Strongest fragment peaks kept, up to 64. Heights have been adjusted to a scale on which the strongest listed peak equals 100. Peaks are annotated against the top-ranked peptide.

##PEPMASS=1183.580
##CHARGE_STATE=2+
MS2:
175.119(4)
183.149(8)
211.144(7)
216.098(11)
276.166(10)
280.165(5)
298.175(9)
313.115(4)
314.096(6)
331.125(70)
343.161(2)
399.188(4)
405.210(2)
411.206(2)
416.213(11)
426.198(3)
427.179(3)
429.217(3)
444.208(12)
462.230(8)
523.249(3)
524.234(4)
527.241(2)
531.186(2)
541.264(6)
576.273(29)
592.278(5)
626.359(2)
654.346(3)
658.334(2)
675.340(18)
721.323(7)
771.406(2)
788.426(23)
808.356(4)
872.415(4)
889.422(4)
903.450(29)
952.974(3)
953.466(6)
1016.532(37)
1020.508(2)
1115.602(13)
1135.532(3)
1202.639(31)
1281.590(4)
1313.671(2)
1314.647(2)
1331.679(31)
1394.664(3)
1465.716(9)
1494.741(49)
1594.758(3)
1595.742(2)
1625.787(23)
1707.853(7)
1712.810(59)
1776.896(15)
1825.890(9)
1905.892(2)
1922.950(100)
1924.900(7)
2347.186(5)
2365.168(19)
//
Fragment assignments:
- 175.12: y1
- 276.17: y2
- 405.21: y3
- 462.23: y4
- 576.27: y5
- 675.34: y6
- 788.43: y7
- 903.45: y8
- 1016.53: y9
- 1115.60: y10
- 1202.64: y11
- 1331.68: y12
- 1494.74: y13
- 1625.79: y14
- 1712.81: y15
- 1825.89: y16
- 1922.95: y17
- 216.10: b2
- 331.13: b3
- 444.21: b4
- 541.26: b5
- 654.35: b6
- 872.42: b8
- 771.41: y7-NH3
- 1313.67: y12-H2O
- 1314.65: y12-NH3
- 952.97: y17-H2O^2+
- 953.47: y17-NH3^2+
- 313.12: b3-H2O
- 314.10: b3-NH3
- 426.20: b4-H2O
- 427.18: b4-NH3
- 523.25: b5-H2O
- 524.23: b5-NH3
- 416.21: a4
- 183.15: int LP-CO
- 211.14: int LP
- 280.17: int PIS-H2O
- 298.18: int PIS
- 343.16: int NDL
- 429.22: int PISM
- 592.28: int PISMY
- 721.32: int PISMYE
Candidates, best first:
1. TNDLPISMYESVIDLVNGETR - 99%
Modifications: none | Chemical formula: C101H164N26O37S | Calculated monoisotopic mass: 2365.1471 Da | Bonds covered: 19 of 20 | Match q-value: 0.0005 | Source protein: COP9 signalosome complex subunit 6 (NEMVEDRAFT_v1g122914, A7SLN0) | Taxon: Nematostella vectensis | Order not shown by the fragments: T1-N2

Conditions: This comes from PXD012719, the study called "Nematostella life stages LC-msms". Organism(s): Nematostella vectensis. Proteins were digested with trypsin. What were the spectra measured on? Q Exactive. Processing: isotope clusters collapsed and converted to charge 1; other peaks left as measured.